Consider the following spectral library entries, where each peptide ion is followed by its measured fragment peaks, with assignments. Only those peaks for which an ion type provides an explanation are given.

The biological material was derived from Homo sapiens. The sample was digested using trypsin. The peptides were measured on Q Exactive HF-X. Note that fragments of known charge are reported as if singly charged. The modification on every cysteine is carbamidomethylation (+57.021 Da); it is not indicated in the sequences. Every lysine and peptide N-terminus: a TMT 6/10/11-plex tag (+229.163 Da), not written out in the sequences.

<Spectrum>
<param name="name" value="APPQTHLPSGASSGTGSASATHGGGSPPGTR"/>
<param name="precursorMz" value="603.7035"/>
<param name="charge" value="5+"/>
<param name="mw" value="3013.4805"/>
<msms>
<pt mz="1536.718" y="90" ion="y18-H2O"/>
<pt mz="1396.660" y="215" ion="y16"/>
<pt mz="1339.639" y="100" ion="y15"/>
<pt mz="1286.710" y="249" ion="b11"/>
<pt mz="1258.711" y="82" ion="a11"/>
<pt mz="1252.604" y="92" ion="y14"/>
<pt mz="1215.670" y="385" ion="b10"/>
<pt mz="1197.658" y="146" ion="b10-H2O"/>
<pt mz="1181.568" y="191" ion="y13"/>
<pt mz="1140.639" y="42" ion="b9-H2O"/>
<pt mz="1094.536" y="42" ion="y12"/>
<pt mz="1023.495" y="108" ion="y11"/>
<pt mz="974.564" y="755" ion="b7"/>
<pt mz="946.569" y="156" ion="a7"/>
<pt mz="922.452" y="481" ion="y10"/>
<pt mz="861.480" y="999" ion="b6"/>
<pt mz="843.468" y="205" ion="b6-H2O"/>
<pt mz="833.484" y="384" ion="a6"/>
<pt mz="785.392" y="819" ion="y9"/>
<pt mz="728.371" y="201" ion="y8"/>
<pt mz="724.421" y="408" ion="b5"/>
<pt mz="706.411" y="105" ion="b5-H2O"/>
<pt mz="674.360" y="31" ion="internal PPQTHL"/>
<pt mz="671.348" y="55" ion="y7"/>
<pt mz="623.373" y="150" ion="b4"/>
<pt mz="527.294" y="278" ion="y5"/>
<pt mz="510.269" y="85" ion="y5-NH3"/>
<pt mz="430.241" y="107" ion="y4"/>
<pt mz="424.220" y="42" ion="internal PPQT"/>
<pt mz="413.214" y="30" ion="y4-NH3"/>
<pt mz="400.184" y="38" ion="internal PSGAS"/>
<pt mz="398.260" y="44" ion="b2"/>
<pt mz="313.151" y="93" ion="internal PSGA"/>
<pt mz="301.208" y="176" ion="b1"/>
<pt mz="299.136" y="30" ion="internal GGSP"/>
<pt mz="273.213" y="69" ion="a1"/>
<pt mz="246.109" y="35" ion="internal ASS"/>
<pt mz="242.114" y="80" ion="internal PSG"/>
<pt mz="239.115" y="97" ion="internal TH"/>
<pt mz="230.171" y="390" ion="whole tag"/>
<pt mz="228.098" y="38" ion="internal ASS-H2O"/>
<pt mz="224.103" y="34" ion="internal PSG-H2O"/>
<pt mz="216.099" y="42" ion="internal SGA"/>
<pt mz="211.119" y="79" ion="internal TH-CO"/>
<pt mz="198.088" y="63" ion="internal SGA-H2O"/>
<pt mz="195.088" y="74" ion="internal HG"/>
<pt mz="185.093" y="56" ion="internal PS"/>
<pt mz="175.119" y="218" ion="y1"/>
<pt mz="175.072" y="25" ion="internal SS"/>
<pt mz="167.082" y="30" ion="internal PS-H2O"/>
<pt mz="159.077" y="134" ion="internal AS"/>
<pt mz="158.093" y="37" ion="y1-NH3"/>
<pt mz="157.098" y="35" ion="internal PS-CO"/>
<pt mz="155.082" y="27" ion="internal PG"/>
<pt mz="145.061" y="51" ion="internal SG"/>
<pt mz="141.066" y="79" ion="internal AS-H2O"/>
<pt mz="117.066" y="32" ion="internal SG-CO"/>
<pt mz="110.071" y="806" ion="immonium H"/>
<pt mz="101.071" y="35" ion="immonium Q"/>
</msms>
</Spectrum>
Assignment confidence: 0.99

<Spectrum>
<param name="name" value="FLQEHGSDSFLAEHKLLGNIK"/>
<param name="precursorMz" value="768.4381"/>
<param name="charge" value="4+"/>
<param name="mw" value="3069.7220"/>
<msms>
<pt mz="2324.316" y="39" ion="y17"/>
<pt mz="2187.264" y="207" ion="y16"/>
<pt mz="2185.155" y="73" ion="b15"/>
<pt mz="2130.241" y="75" ion="y15"/>
<pt mz="2043.208" y="70" ion="y14"/>
<pt mz="1928.183" y="161" ion="y13"/>
<pt mz="1841.146" y="115" ion="y12"/>
<pt mz="1694.080" y="248" ion="y11"/>
<pt mz="1690.836" y="59" ion="b13"/>
<pt mz="1580.994" y="354" ion="y10"/>
<pt mz="1561.790" y="60" ion="b12"/>
<pt mz="1509.957" y="169" ion="y9"/>
<pt mz="1490.753" y="98" ion="b11"/>
<pt mz="1380.914" y="324" ion="y8"/>
<pt mz="1377.670" y="149" ion="b10"/>
<pt mz="1359.658" y="249" ion="b10-H2O"/>
<pt mz="1349.673" y="229" ion="a10"/>
<pt mz="1243.855" y="243" ion="y7"/>
<pt mz="1230.599" y="301" ion="b9"/>
<pt mz="1212.588" y="452" ion="b9-H2O"/>
<pt mz="1202.604" y="99" ion="a9"/>
<pt mz="1143.567" y="554" ion="b8"/>
<pt mz="1125.554" y="109" ion="b8-H2O"/>
<pt mz="1028.539" y="122" ion="b7"/>
<pt mz="1000.545" y="59" ion="a7"/>
<pt mz="941.508" y="246" ion="b6"/>
<pt mz="886.596" y="192" ion="y6"/>
<pt mz="884.485" y="504" ion="b5"/>
<pt mz="856.490" y="273" ion="a5"/>
<pt mz="773.511" y="233" ion="y5"/>
<pt mz="747.426" y="681" ion="b4"/>
<pt mz="719.433" y="197" ion="a4"/>
<pt mz="695.405" y="31" ion="internal AEHK"/>
<pt mz="660.426" y="365" ion="y4"/>
<pt mz="618.383" y="398" ion="b3"/>
<pt mz="608.411" y="32" ion="internal HKL"/>
<pt mz="603.405" y="81" ion="y3"/>
<pt mz="590.388" y="65" ion="a3"/>
<pt mz="495.326" y="34" ion="internal HK"/>
<pt mz="490.324" y="238" ion="b2"/>
<pt mz="489.361" y="105" ion="y2"/>
<pt mz="462.329" y="34" ion="a2"/>
<pt mz="397.148" y="43" ion="internal HGSD"/>
<pt mz="377.240" y="222" ion="b1"/>
<pt mz="376.277" y="332" ion="y1"/>
<pt mz="349.245" y="67" ion="a1"/>
<pt mz="267.109" y="61" ion="internal EH"/>
<pt mz="249.099" y="36" ion="internal EH-H2O"/>
<pt mz="230.171" y="999" ion="whole tag"/>
<pt mz="195.088" y="59" ion="internal HG"/>
<pt mz="120.081" y="100" ion="immonium F"/>
<pt mz="110.072" y="965" ion="immonium H"/>
<pt mz="102.055" y="52" ion="immonium E"/>
</msms>
</Spectrum>
Assignment confidence: 0.99